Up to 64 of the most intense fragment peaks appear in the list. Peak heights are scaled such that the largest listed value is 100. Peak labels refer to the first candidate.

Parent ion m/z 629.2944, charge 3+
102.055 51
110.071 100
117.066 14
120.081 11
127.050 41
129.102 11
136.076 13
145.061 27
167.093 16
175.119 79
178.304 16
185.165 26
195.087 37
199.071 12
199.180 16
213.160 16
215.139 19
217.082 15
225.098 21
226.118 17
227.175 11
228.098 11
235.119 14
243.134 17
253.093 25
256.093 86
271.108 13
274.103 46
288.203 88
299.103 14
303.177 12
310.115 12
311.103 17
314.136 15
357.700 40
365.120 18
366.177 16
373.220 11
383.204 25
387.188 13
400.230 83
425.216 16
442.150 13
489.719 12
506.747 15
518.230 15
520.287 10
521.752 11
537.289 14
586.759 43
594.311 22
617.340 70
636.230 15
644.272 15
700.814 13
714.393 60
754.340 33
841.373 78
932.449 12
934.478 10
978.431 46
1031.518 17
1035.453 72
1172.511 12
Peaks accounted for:
175.119 → y1
303.177 → y2
400.230 → y3
537.289 → y4
594.311 → y5
754.340 → y6
841.373 → y7
978.431 → y8
489.719 → y8^2
1035.453 → y9
518.230 → y9^2
1172.511 → y10
586.759 → y10^2
644.272 → y11^2
700.814 → y12^2
145.061 → b2
274.103 → b3
387.188 → b4
383.204 → y3-NH3
127.050 → b2-H2O
256.093 → b3-H2O
117.066 → a2
167.093 → int. HG-CO
185.165 → int. LV-CO
195.087 → int. HG
199.071 → int. SE-H2O
213.160 → int. LV
215.139 → int. EL-CO
217.082 → int. SE
225.098 → int. HS
226.118 → int. PQ
235.119 → int. HP
243.134 → int. EL
253.093 → int. DH
310.115 → int. DHG
366.177 → int. LDH
442.150 → int. GHSC[+57.0215]
102.055 → immonium E
110.071 → immonium H
Possible sequences:
* GSELVLDHGHSC[+57.0215]GHPQR (prob. 99%)
Elemental formula: C77H120N28O26S; Calculated mass: 1884.8649 Da; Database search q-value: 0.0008; Order taken from the database: G1-S2

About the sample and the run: Taxon: Scylla paramamosain. Proteins were proteolysed with trypsin. MS/MS on Orbitrap Fusion Lumos, fragmentation by HCD.